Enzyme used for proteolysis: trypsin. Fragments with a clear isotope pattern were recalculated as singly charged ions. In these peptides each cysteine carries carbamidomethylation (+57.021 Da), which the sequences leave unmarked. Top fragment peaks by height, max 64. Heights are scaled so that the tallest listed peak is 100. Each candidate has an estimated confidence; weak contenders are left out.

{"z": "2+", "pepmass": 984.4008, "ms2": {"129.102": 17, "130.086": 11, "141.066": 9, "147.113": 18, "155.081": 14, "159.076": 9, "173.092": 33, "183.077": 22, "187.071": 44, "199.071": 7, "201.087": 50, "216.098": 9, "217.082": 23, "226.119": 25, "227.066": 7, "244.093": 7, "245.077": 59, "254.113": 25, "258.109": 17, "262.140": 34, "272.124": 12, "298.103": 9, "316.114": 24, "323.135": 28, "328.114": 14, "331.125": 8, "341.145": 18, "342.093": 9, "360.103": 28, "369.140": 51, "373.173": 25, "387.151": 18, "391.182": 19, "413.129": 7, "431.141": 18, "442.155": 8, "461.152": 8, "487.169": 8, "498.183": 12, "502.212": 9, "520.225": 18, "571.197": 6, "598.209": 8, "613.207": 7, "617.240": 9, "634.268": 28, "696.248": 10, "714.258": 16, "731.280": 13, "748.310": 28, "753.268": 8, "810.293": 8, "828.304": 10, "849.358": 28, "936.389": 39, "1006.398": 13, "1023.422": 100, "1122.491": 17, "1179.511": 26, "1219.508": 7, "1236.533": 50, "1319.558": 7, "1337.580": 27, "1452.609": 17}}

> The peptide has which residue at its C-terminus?
It is lysine (K).

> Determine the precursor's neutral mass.
The neutral mass is 1966.787 Da, from (m/z − 1.00728) × 2.

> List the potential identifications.
1. EAADEDTGGVSSTNNEEDK: 99%

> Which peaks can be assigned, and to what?
y(1)	147.113
y(2)	262.140
y(3)	391.182
y(4)	520.225
y(5)	634.268
y(6)	748.310
y(7)	849.358
y(8)	936.389
y(9)	1023.422
y(10)	1122.491
y(11)	1179.511
y(12)	1236.533
y(13)	1337.580
y(14)	1452.609
b(2)	201.087
b(3)	272.124
b(4)	387.151
y(1)-H2O	129.102
y(1)-NH3	130.086
y(3)-H2O	373.173
y(4)-H2O	502.212
y(5)-NH3	617.240
y(6)-NH3	731.280
y(9)-NH3	1006.398
y(12)-NH3	1219.508
b(2)-H2O	183.077
b(3)-H2O	254.113
b(4)-H2O	369.140
b(5)-H2O	498.183
b(6)-H2O	613.207
b(7)-H2O	714.258
b(9)-H2O	828.304
a(2)	173.092
internal TG-H2O	141.066
internal TG	159.076
internal AD	187.071
internal DT-H2O	199.071
internal TN	216.098
internal DT	217.082
internal DE-H2O	227.066
internal NE	244.093
internal DE	245.077
internal AAD	258.109
internal ADE-H2O	298.103
internal ADE	316.114
internal DTGG	331.125
internal DED-H2O	342.093
internal DED	360.103
internal ADED	431.141
internal DEDT	461.152